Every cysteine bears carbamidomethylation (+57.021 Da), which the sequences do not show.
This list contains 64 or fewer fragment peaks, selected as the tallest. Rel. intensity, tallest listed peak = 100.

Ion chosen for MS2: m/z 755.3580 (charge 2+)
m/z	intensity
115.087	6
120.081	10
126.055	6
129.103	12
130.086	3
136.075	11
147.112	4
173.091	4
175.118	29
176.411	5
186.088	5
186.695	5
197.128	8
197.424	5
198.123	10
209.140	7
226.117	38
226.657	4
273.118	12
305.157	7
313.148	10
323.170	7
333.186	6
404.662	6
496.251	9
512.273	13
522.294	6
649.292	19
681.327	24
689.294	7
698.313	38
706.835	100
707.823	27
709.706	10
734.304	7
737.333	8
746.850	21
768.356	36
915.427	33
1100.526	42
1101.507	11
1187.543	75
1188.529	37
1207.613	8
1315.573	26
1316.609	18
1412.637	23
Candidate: PPQSGQFSGQYGTR (secure, 99%)
Modifications: none
Molecular formula: C65H96N20O22
Bonds covered: 9 of 13
Source protein: BEN domain-containing protein 7 (BEND7, Q8N7W2)
Neutral mass: 1508.701 Da
Peak labels: y1 at 175.12, y3 at 333.19, y4 at 496.25, y6 at 681.33, y7 at 768.36, y8 at 915.43, y10 at 1100.53, y11 at 1187.54, y13 at 1412.64, y13++ at 706.84, b3 at 323.17, y12-H2O++ at 649.29, y13-NH3++ at 698.31, b3-H2O at 305.16, prec-NH3++ at 746.85, internal-GQ at 186.09, internal-PQ-CO at 198.12, internal-PQ at 226.12, internal-QSG at 273.12, internal-PQS at 313.15, imm F at 120.08, imm Y at 136.08

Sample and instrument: Derived from Homo sapiens. Acquired with HCD fragmentation.